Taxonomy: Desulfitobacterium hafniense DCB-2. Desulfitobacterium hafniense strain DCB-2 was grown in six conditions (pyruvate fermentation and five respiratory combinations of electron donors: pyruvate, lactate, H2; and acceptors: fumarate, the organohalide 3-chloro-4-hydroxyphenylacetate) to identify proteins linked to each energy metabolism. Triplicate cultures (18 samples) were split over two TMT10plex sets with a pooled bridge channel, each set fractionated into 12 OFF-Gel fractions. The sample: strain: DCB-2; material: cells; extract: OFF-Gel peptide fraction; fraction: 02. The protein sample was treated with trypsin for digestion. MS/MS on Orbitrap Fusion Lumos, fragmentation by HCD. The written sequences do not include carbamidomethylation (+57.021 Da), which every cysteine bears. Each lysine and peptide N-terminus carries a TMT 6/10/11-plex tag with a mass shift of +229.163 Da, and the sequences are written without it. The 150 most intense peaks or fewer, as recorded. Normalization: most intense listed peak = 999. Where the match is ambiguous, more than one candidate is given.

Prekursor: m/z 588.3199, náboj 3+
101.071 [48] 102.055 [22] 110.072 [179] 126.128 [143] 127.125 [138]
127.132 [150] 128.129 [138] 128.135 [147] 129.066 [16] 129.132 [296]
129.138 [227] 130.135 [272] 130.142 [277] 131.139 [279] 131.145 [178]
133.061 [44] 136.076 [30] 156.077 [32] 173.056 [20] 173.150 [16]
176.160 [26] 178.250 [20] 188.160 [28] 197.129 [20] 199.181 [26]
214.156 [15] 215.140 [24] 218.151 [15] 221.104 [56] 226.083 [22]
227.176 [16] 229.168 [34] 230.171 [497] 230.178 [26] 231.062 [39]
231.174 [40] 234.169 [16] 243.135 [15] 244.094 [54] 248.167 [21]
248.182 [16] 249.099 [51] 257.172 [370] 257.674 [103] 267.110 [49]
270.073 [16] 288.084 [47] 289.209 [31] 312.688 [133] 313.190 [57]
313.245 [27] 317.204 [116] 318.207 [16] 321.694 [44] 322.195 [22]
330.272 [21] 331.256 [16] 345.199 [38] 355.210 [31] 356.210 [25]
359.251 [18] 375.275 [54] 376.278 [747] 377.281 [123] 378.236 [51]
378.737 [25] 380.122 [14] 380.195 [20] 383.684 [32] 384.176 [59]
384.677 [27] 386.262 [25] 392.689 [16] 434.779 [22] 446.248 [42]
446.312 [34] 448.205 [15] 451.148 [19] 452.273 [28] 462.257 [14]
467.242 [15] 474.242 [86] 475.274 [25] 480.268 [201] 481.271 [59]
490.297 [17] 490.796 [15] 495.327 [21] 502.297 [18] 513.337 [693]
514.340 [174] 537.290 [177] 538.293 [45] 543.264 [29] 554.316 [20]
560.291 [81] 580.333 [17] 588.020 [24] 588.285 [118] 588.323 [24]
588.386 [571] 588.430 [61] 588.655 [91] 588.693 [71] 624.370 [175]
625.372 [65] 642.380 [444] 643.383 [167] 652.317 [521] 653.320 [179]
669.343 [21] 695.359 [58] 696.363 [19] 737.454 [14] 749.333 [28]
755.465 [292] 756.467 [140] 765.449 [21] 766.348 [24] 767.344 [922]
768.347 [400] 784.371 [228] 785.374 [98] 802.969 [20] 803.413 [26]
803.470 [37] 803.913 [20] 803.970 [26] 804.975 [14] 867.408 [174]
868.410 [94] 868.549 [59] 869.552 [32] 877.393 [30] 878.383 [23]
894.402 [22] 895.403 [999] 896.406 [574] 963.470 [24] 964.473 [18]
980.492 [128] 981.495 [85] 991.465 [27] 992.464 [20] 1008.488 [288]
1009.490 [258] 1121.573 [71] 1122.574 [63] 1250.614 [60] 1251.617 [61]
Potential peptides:
#1 SYGDDQLLEHK (99%)
Modified residues: only the fixed ones
Elemental formula: C72[13C]8H125N17[15N]2O25
Theoretical neutral mass: 1761.9303 Da
Precursor error: +4.3 ppm
Backbone bonds with an ion: 10 of 10
Measured neutral mass: 1761.938 Da
Order taken from the database: none
What each peak is:
Q immonium	101.071
E immonium	102.055
H immonium	110.072
tag reporter	126.128
tag reporter	127.125
tag reporter	127.132
tag reporter	128.129
tag reporter	128.135
tag reporter	129.132
tag reporter	129.138
tag reporter	130.135
tag reporter	130.142
tag reporter	131.139
tag reporter	131.145
Y immonium	136.076
GD internal	173.056
LL-CO internal	199.181
LE-CO internal	215.140
LL internal	227.176
tag ion	230.171
DD internal	231.062
tag ion isotope	231.174
LE internal	243.135
DQ internal	244.094
EH-H2O internal	249.099
y2 2+	257.172
y2 2+ isotope	257.674
EH internal	267.110
GDD internal	288.084
a1	289.209
y3-H2O 2+	312.688
y3-H2O 2+ isotope	313.190
b1	317.204
b1 isotope	318.207
y3 2+	321.694
y3 2+ isotope	322.195
y1-NH3	359.251
y1	376.278
y1 isotope	377.281
y4 2+	378.236
y4 2+ isotope	378.737
LEH internal	380.195
y5 2+	434.779
YGDD internal	451.148
a2	452.273
b2-H2O	462.257
b2	480.268
b2 isotope	481.271
y6-NH3 2+	490.297
y6-NH3 2+ isotope	490.796
y2-H2O	495.327
y2	513.337
y2 isotope	514.340
b3	537.290
b3 isotope	538.293
prec 3+	588.323
y3-H2O	624.370
y3-H2O isotope	625.372
y3	642.380
y3 isotope	643.383
b4	652.317
b4 isotope	653.320
y4-H2O	737.454
b5-H2O	749.333
y4	755.465
y4 isotope	756.467
b5	767.344
b5 isotope	768.347
a6	867.408
a6 isotope	868.410
y5	868.549
y5 isotope	869.552
b6-H2O	877.393
b6-NH3	878.383
b6	895.403
b6 isotope	896.406
a7	980.492
a7 isotope	981.495
b7-NH3	991.465
b7-NH3 isotope	992.464
b7	1008.488
b7 isotope	1009.490
b8	1121.573
b8 isotope	1122.574
b9	1250.614
b9 isotope	1251.617